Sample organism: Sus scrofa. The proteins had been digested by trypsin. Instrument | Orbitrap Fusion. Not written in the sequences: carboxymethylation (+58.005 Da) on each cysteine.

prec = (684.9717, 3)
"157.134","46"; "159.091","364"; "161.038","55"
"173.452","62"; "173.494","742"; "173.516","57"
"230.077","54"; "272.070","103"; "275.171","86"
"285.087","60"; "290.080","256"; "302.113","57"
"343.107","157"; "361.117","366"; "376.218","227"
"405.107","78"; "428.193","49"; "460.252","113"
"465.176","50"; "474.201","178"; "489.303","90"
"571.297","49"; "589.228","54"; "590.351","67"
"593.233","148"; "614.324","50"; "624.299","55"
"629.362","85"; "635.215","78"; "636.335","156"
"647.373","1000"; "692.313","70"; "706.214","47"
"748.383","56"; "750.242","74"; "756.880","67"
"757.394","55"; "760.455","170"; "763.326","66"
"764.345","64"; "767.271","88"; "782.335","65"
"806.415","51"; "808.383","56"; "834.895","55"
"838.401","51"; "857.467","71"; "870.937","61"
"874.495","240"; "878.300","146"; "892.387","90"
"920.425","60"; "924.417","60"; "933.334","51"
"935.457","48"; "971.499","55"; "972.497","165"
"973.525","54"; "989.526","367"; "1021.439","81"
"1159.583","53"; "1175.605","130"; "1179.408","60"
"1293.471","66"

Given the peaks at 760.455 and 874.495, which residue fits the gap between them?
The gap comes to 114.040. The residue that fits is asparagine (N), residue mass 114.043.

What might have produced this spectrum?
1) CQAICDQWDNLGTLTQK, 99%

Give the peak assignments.
* 159.091 = imm(W)
* 230.077 = internal DN
* 272.070 = b2-H2O
* 275.171 = y2
* 290.080 = b2
* 302.113 = internal WD
* 343.107 = b3-H2O
* 361.117 = b3
* 376.218 = y3
* 405.107 = internal CDQ
* 474.201 = b4
* 489.303 = y4
* 590.351 = y5
* 629.362 = y6-H2O
* 635.215 = b5
* 647.373 = y6
* 750.242 = b6
* 760.455 = y7
* 857.467 = y8-NH3
* 874.495 = y8
* 878.300 = b7
* 972.497 = y9-NH3
* 989.526 = y9
* 1175.605 = y10
* 1179.408 = b9

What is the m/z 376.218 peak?
m/z 376.218 represents y3, namely the last 3 residues (TQK), charge 1+.

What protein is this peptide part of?
Actinin alpha 3 (ACTN3, A0A5G2QU26), residues 493 to 509 (other genes whose proteins hold it: 12).